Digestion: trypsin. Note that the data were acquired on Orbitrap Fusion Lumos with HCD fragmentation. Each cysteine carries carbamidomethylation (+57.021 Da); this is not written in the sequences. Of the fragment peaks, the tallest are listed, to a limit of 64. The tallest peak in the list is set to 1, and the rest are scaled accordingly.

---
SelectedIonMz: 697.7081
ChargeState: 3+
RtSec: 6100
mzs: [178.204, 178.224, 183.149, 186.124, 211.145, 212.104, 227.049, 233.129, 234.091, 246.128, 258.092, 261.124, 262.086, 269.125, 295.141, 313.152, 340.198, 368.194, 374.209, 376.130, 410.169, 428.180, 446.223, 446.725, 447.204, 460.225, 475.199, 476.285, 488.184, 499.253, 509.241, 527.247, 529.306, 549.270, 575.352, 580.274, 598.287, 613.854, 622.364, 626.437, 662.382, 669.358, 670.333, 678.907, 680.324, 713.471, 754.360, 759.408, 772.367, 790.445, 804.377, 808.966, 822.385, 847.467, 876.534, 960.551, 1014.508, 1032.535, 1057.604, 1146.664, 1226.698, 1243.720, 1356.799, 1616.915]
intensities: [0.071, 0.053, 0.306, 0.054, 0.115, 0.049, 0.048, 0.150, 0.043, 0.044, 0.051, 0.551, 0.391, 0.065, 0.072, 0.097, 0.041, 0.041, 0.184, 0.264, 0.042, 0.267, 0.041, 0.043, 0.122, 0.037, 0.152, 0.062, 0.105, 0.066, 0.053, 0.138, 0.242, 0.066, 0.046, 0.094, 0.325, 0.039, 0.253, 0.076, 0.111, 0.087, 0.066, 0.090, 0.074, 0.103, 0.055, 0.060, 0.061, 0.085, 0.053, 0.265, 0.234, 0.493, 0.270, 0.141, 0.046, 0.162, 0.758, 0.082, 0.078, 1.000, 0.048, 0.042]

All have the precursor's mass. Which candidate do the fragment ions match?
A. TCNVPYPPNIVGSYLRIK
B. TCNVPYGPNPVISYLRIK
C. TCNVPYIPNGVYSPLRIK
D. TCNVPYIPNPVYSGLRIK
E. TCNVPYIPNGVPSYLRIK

Select C (TCNVPYIPNGVYSPLRIK). Ion types: b and y; matched: 7 for A, 7 for B, 13 for C, 10 for D and 11 for E.

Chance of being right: 99%
Identified fragments: 234.091 a2+ | 262.086 b2+ | 269.125 int(PNG) | 368.194 int(PNGV) | 374.209 int(PYI) | 376.130 b3+ | 447.204 a4+ | 475.199 b4+ | 613.854 y11-NH3++ | 622.364 y11++ | 626.437 y5+ | 678.907 y12++ | 713.471 y6+ | 808.966 y14++ | 876.534 y7+ | 1146.664 y10+ | 1226.698 y11-NH3+ | 1243.720 y11+ | 1356.799 y12+ | 1616.915 y14+
Apparently also in the isolation window: CLKDGTFPLPIGQSVTVTR/3 at m/z 697.04, with 476.285 y4+ | 575.352 y5+ | 662.382 y6+ | 790.445 y7+ | 822.385 b7+ | 847.467 y8+ | 960.551 y9+ | 1057.604 y10+